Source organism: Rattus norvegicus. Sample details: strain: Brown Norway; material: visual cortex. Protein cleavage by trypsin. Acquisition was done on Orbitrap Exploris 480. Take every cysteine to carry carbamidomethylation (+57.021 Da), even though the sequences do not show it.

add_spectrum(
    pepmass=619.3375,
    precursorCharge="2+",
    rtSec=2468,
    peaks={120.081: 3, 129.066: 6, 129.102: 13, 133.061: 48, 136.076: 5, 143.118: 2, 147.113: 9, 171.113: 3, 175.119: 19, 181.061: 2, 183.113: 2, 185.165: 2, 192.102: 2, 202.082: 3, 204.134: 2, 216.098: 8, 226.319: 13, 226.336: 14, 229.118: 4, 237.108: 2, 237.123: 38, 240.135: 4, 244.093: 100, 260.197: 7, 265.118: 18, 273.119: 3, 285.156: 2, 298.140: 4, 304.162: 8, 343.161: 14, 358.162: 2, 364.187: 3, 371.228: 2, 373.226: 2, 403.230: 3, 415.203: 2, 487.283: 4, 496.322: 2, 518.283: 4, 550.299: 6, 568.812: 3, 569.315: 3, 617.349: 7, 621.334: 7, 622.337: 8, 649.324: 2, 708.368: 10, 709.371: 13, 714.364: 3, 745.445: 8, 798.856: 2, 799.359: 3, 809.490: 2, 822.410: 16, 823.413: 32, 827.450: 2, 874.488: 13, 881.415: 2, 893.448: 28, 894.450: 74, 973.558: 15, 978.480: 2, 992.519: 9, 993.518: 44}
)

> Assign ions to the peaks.
237.12	a2
265.12	b2
973.56	y8
129.10	y1-18
874.49	y7
147.11	y1
745.45	y6
260.20	y2
617.35	y5
136.08	imm(Y)
487.28	y8^2
518.28	y4
364.19	b3
569.32	y9^2 M+1
568.81	y9^2
978.48	b8
371.23	y3-18
373.23	y6^2
358.16	internal-VEE

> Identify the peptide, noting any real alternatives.
TYVEKVEELK (99%)
Further peaks fit a co-eluting peptide: DQVANSAFVER [z=2] - y1 175.12, b2 244.09, y2 304.16, b3 343.16, y3 403.23, y4 550.30, y5 621.33, y6 708.37, y7 822.41, y8 893.45, y9 992.52